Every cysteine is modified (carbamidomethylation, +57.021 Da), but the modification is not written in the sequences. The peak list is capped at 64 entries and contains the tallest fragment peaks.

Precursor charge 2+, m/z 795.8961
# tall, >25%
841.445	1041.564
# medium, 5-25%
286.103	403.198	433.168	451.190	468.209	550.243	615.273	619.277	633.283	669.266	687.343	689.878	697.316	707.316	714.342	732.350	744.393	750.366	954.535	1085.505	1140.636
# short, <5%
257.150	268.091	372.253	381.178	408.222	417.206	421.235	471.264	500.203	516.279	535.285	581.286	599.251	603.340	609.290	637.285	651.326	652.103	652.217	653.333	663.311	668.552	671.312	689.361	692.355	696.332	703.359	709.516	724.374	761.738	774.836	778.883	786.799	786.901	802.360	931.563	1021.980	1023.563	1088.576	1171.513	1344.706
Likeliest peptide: DTSFVSLPGGNLEVR
Match confidence: 90%
Mods: none
Chemical formula: C69H111N19O24
Share of listed intensity explained: 57%
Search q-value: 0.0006
Annotated peaks:
286.103	b3-H2O
421.235	y8++
433.168	b4-H2O
451.190	b4
550.243	b5
609.290	a6
619.277	b6-H2O
637.285	b6
732.350	b7-H2O
744.393	y7
750.366	b7
786.901	parent-H2O++
841.445	y8
954.535	y9
1023.563	y10-H2O
1041.564	y10
1140.636	y11

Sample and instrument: Proteins were digested with trypsin. MS instrument: timsTOF Pro.